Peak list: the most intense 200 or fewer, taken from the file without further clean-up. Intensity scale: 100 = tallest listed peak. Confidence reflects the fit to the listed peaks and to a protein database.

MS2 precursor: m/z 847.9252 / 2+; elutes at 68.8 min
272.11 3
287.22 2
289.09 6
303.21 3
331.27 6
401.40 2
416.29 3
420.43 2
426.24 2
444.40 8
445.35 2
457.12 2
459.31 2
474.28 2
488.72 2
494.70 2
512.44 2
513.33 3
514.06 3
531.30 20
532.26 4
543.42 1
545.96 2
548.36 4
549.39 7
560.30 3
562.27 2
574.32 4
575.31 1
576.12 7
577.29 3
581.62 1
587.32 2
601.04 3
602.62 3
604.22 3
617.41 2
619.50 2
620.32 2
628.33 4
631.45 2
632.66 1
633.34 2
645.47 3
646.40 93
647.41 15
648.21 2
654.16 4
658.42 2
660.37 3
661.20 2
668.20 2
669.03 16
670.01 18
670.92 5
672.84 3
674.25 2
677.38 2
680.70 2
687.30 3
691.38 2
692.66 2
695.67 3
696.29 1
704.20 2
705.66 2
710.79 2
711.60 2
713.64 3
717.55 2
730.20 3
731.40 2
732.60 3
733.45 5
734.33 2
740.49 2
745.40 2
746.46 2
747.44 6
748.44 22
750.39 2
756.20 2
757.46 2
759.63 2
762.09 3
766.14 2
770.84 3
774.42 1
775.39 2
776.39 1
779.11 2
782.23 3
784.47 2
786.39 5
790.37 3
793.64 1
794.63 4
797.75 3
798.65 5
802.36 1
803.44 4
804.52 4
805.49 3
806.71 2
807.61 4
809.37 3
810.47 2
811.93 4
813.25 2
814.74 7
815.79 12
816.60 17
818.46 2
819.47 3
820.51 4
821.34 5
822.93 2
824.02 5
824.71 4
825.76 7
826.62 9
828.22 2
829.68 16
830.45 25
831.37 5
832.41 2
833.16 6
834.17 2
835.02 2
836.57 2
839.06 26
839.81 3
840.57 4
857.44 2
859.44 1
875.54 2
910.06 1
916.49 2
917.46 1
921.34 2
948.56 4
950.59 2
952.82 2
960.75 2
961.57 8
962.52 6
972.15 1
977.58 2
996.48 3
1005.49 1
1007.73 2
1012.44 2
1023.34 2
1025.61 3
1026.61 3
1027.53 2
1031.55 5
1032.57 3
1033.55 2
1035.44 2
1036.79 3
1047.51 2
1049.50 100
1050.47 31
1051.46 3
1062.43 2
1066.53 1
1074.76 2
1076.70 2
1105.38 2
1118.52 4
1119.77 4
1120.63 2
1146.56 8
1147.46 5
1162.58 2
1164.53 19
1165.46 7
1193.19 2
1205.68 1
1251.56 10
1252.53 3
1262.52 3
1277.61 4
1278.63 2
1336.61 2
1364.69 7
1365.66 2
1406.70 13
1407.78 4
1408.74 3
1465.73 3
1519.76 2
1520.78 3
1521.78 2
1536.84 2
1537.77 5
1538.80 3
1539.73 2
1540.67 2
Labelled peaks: y2-NH3 (272.11); y2 (289.09); a1 (303.21); b1 (331.27); a2 (416.29); b2-H2O (426.24); b2 (444.40); b2 isotope (445.35); y4 or b3 (531.30); b4-H2O (628.33); b4 (646.40); b4 isotope (647.41); y5 (660.37); y5 isotope (661.20); b5 (733.45); b5 isotope (734.33); y6 (747.44); b6-NH3 (803.44); b6 (820.51); parent-H2O++ (839.06); y7-H2O (857.44); b7 (948.56); y9-H2O (1031.55); b8 (1035.44); y9 (1049.50); y9 isotope (1050.47); y10 or b9 (1164.53); y11 (1251.56); y11 isotope (1252.53); b10 (1277.61); b10 isotope (1278.63); y12 (1364.69); y12 isotope (1365.66); b11 (1406.70); b11 isotope (1407.78); b12 (1520.78); b12 isotope (1521.78)
Suggested sequence: [TMT6plex]-TLSN[Deamidated]SSQSELENR - 98%
Mods: a TMT 6/10/11-plex tag on the N-terminus and deamidation on N4
Formula: C65[13C]4H116N19[15N]O29
Theoretical neutral mass: 1693.8322 Da
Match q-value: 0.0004
Protein's organism: Homo sapiens
Observed mass: 1693.836 Da
Order not fixed by the main ion series: S3-N4, E9-L10

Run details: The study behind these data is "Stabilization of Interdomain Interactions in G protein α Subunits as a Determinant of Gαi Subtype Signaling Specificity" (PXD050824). The sample under study is from Homo sapiens. Protease: trypsin. Note that the data were acquired on Orbitrap Fusion with CID fragmentation. Expect fragment mass errors of up to 0.5 m/z.